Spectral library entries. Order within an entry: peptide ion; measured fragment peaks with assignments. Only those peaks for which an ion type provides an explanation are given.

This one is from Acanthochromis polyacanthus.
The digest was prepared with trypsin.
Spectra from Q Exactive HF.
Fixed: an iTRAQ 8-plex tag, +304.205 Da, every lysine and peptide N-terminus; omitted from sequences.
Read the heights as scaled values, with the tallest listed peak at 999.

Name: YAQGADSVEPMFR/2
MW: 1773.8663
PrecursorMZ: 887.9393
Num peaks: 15
136.076 204 immonium Y
175.119 899 y1
305.160 149 y2-NH3
440.280 315 a1
468.274 893 b1
533.255 240 y4-NH3
539.310 408 b2
550.281 999 y4
667.370 172 b3
865.425 620 y7
910.453 182 b6
980.463 265 y8
1108.511 243 y10
1225.604 174 b9
1307.606 390 y12
Posterior probability: 99%